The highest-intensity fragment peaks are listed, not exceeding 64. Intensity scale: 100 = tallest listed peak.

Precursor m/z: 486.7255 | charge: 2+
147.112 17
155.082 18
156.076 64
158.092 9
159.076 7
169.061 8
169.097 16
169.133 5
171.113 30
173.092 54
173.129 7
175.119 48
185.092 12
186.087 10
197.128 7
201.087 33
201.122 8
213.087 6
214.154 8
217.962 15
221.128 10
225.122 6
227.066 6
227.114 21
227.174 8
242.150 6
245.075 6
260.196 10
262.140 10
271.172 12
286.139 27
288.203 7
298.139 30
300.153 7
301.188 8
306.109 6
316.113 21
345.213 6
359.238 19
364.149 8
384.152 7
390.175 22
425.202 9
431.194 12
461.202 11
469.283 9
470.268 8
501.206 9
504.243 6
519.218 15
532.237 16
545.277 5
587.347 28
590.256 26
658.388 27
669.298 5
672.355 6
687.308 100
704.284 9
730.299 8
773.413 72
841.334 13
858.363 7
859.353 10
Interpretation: LGDPAEYAH
Conf.: 99%
Mods: none
Calculated monoisotopic mass: 971.4349 Da
Precursor mass error: +1.6 ppm
Intensity explained: 37%
Bonds covered: 8 of 8
Protein's organism: Homo sapiens
Measured neutral mass: 971.436 Da
Specificity: one end was not made by the enzyme
Interpreted peaks: y1 = 156.08, b2 = 171.11, y2 = 227.11, b3 = 286.14, internal PAE = 298.14, internal AEY = 364.15, y3 = 390.18, internal PAEY = 461.20, y4-H2O = 501.21, y4 = 519.22, internal PAEYA = 532.24, y5 = 590.26, y6-H2O = 669.30, y6 = 687.31, y8 = 859.35

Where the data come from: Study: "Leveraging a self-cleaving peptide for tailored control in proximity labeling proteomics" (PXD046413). Sample species: Homo sapiens. Experimental condition: material: cells; extract: streptavidin pull-down of biotinylated proteins. Proteolytic enzyme: trypsin. Mass spectrometer used: Q Exactive HF. The software merged each recognised isotope cluster into one peak at charge 1.